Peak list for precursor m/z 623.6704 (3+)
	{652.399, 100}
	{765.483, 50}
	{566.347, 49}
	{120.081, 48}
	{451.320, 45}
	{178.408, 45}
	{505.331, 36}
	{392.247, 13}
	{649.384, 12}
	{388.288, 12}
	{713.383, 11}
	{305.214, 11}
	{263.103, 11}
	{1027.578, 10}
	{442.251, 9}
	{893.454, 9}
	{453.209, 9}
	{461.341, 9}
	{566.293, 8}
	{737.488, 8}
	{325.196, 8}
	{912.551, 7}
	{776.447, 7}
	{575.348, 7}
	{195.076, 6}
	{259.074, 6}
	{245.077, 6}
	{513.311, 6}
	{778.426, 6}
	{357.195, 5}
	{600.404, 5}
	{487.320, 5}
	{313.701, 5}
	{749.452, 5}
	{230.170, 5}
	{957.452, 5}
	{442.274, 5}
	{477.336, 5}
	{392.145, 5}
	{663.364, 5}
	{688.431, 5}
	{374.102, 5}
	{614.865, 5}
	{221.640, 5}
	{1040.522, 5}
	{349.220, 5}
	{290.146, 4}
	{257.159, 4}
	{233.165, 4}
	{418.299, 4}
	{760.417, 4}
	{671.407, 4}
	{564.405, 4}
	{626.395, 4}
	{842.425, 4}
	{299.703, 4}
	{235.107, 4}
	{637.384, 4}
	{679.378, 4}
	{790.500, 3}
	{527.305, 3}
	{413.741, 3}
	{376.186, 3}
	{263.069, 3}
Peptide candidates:
1) [TMTpro]-SIFIFDEM[Oxidation]DK[TMTpro] | possible
2) [TMTpro]-SLFLFDEM[Oxidation]DK[TMTpro] | possible
These differ only by I and L, which have the same mass.
Ions assigned for the leading candidate:
	{652.399, 100} "b(3)+"
	{765.483, 50} "b(4)+"
	{566.347, 49} "y(2)+"
	{120.081, 48} "immonium F"
	{451.320, 45} "y(1)+"
	{178.408, 45} "unknown"
	{505.331, 36} "b(2)+"
	{392.247, 13} "b(1)+"
	{649.384, 12} "y(3)-CH4SO+"
	{388.288, 12} "unknown"
	{713.383, 11} "y(3)+"
	{305.214, 11} "whole tag"
	{263.103, 11} "int FD"
	{1027.578, 10} "b(6)+"
	{442.251, 9} "unknown"
	{893.454, 9} "y(5)-CH4SO+"
	{453.209, 9} "unknown"
	{461.341, 9} "unknown"
	{566.293, 8} "unknown"
	{737.488, 8} "a(4)+"
	{325.196, 8} "y(3)-CH4SO++"
	{912.551, 7} "b(5)+"
	{776.447, 7} "unknown"
	{575.348, 7} "unknown"
	{195.076, 6} "unknown"
	{259.074, 6} "unknown"
	{245.077, 6} "int DE"
	{513.311, 6} "unknown"
	{778.426, 6} "y(4)-CH4SO+"
	{357.195, 5} "y(3)++"
	{600.404, 5} "unknown"
	{487.320, 5} "b(2)-H2O+"
	{313.701, 5} "unknown"
	{749.452, 5} "unknown"
	{230.170, 5} "unknown"
	{957.452, 5} "y(5)+"
	{442.274, 5} "unknown"
	{477.336, 5} "a(2)+"
	{392.145, 5} "int FDE"
	{663.364, 5} "unknown"
	{688.431, 5} "unknown"
	{374.102, 5} "unknown"
	{614.865, 5} "unknown"
	{221.640, 5} "unknown"
	{1040.522, 5} "y(6)-CH4SO+"
	{349.220, 5} "unknown"
	{290.146, 4} "unknown"
	{257.159, 4} "unknown"
	{233.165, 4} "unknown"
	{418.299, 4} "unknown"
	{760.417, 4} "unknown"
	{671.407, 4} "unknown"
	{564.405, 4} "unknown"
	{626.395, 4} "unknown"
	{842.425, 4} "y(4)+"
	{299.703, 4} "unknown"
	{235.107, 4} "int FD-CO"
	{637.384, 4} "unknown"
	{679.378, 4} "unknown"
	{790.500, 3} "unknown"
	{527.305, 3} "unknown"
	{413.741, 3} "unknown"
	{376.186, 3} "int IFD"
	{263.069, 3} "int M[Oxidation]D"

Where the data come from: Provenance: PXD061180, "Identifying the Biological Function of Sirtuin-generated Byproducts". Biological source: Homo sapiens. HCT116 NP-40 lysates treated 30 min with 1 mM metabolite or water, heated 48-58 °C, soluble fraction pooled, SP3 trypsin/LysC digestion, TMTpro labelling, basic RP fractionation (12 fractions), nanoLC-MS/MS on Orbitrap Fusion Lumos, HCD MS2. The sample: strain: HCT116; material: cell lysate; extract: soluble fraction after 48-58 °C heat gradient; multiplexed treatments: water control, O-acetyl-ADP-ribose, ADP-ribose, nicotinamide, NAD, AMP (1 mM each). Digestion protease: trypsin. Instrument: Orbitrap Fusion Lumos, HCD.